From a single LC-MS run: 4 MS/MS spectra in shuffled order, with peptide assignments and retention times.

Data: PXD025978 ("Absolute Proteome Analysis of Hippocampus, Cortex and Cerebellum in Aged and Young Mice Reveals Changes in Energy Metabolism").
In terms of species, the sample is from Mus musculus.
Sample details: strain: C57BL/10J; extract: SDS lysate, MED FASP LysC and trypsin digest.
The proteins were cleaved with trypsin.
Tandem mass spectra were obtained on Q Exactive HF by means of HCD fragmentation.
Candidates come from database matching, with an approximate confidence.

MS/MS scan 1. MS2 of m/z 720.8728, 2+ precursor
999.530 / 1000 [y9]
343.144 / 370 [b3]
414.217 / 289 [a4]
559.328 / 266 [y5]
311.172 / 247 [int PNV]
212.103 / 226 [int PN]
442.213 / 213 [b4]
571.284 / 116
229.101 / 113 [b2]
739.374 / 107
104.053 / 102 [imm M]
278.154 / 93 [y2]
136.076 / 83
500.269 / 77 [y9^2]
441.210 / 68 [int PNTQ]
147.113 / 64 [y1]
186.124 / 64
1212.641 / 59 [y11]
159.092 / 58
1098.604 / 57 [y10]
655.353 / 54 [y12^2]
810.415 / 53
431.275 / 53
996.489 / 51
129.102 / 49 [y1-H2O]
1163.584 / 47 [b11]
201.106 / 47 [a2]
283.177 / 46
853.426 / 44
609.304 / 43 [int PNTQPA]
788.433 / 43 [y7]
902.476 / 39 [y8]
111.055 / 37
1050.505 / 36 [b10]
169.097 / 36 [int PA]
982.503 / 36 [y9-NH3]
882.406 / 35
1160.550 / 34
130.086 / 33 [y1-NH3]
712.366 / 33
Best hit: MPNVPNTQPAIMK
Confidence in the match: confident, 99%
RT (min): 64.7

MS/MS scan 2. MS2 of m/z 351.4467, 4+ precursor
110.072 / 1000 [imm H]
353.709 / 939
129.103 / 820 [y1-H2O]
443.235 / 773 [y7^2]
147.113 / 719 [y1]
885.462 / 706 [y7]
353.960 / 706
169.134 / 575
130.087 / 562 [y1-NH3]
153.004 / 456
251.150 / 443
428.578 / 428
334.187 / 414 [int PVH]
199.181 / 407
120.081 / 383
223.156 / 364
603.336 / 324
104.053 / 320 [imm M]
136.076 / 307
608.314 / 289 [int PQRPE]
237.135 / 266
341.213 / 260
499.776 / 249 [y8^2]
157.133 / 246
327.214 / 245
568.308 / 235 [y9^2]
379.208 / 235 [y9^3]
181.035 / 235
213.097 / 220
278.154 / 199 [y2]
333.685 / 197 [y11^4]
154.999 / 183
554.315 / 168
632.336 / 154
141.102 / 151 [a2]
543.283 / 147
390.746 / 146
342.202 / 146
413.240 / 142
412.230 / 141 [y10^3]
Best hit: APVHLPQRPEMK
Confidence in the match: confident, 99%
RT (min): 40.0

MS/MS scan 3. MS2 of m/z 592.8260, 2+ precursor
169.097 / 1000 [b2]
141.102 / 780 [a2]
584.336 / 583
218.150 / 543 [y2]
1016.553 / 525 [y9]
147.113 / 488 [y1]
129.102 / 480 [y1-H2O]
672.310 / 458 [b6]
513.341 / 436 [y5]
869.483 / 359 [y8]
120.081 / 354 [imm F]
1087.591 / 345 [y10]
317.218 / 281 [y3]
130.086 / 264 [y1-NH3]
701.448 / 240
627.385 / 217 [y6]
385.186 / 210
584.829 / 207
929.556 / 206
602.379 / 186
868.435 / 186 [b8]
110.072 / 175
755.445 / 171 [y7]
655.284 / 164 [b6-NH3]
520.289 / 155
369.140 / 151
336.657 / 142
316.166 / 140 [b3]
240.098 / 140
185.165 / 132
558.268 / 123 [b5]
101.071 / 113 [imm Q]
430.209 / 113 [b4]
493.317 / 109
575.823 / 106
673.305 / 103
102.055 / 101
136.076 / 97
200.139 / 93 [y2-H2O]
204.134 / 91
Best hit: PAFNQNPVVAK
Confidence in the match: confident, 99%
RT (min): 47.0

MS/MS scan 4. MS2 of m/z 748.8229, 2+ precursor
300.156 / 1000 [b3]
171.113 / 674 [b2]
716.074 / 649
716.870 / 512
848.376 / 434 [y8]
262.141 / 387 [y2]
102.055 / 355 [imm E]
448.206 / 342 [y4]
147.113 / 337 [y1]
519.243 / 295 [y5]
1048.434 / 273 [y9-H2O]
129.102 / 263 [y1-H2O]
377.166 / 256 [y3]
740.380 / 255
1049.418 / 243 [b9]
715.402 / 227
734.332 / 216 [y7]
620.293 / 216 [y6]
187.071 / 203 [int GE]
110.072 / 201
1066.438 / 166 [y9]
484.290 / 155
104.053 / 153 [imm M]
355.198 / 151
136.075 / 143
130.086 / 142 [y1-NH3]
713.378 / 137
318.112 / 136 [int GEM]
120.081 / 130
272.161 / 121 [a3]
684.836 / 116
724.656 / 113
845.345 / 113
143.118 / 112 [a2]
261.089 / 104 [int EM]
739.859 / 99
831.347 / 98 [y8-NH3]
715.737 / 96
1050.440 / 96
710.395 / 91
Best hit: LGEMW[Dioxidation]NNTAADDK
Confidence in the match: probable, 90%
RT (min): 54.2